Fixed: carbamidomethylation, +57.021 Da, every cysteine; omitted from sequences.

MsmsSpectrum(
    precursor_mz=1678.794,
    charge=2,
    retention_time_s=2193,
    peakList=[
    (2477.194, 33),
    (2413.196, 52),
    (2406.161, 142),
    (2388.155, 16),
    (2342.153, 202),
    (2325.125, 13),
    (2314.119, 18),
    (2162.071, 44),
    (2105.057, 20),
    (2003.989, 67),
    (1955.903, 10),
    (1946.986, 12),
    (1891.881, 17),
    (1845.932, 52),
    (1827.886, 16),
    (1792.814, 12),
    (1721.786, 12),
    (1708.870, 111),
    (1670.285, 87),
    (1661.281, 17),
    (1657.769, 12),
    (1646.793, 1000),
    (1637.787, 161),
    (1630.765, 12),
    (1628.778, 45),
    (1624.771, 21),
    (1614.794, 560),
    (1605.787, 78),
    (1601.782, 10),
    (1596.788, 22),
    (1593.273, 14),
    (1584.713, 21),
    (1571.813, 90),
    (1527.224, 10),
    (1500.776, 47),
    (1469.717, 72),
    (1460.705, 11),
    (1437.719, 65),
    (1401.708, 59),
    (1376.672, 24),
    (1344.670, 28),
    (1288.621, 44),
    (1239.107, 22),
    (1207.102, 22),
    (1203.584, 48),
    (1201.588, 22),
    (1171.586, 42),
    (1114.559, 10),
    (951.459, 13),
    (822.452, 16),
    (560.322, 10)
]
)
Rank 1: GM[Oxidation]VDSVFQAPM[Oxidation]GTGTHHAVLSSYEYVSQGLR
Confidence in the match: firm
PTMs: oxidation on M2 and oxidation on M11
Calculated mass: 3355.5602 Da
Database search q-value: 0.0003
Neutral mass: 3355.573 Da
Stretches of unproven order: G1-V3, S5-V6, F7-Q8, P10-M11, Y23-E24, Y25-V26, S27-R31
Peaks accounted for:
* 560.322 = y5
* 822.452 = y7
* 1114.559 = y9
* 1201.588 = y10
* 1288.621 = y11
* 1401.708 = y12
* 1500.776 = y13
* 1571.813 = y14
* 1708.870 = y15
* 1845.932 = y16
* 1946.986 = y17
* 2003.989 = y18
* 2105.057 = y19
* 2162.071 = y20
* 2406.161 = y22
* 1203.584 = y22++
* 2477.194 = y23
* 1239.107 = y23++
* 1376.672 = y25++
* 1469.717 = y27++
* 1527.224 = y28++
* 2342.153 = y22-CH4SO
* 2388.155 = y22-H2O
* 1171.586 = y22-CH4SO++
* 2413.196 = y23-CH4SO
* 1207.102 = y23-CH4SO++
* 1344.670 = y25-CH4SO++
* 1437.719 = y27-CH4SO++
* 1460.705 = y27-H2O++
* 1584.713 = b16-CH4SO
* 1721.786 = b17-CH4SO
* 1792.814 = b18-CH4SO
* 1891.881 = b19-CH4SO
* 1646.793 = p-CH4SO++
* 1670.285 = p-NH3++

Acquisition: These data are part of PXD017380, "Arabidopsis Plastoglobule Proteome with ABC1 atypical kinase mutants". The sample comes from Arabidopsis thaliana. Recorded for this sample: strain: Col-0; time: 2.5 weeks growth; medium: soil, 16 hour photoperiod. Protein cleavage by trypsin. What were the spectra measured on? Q Exactive.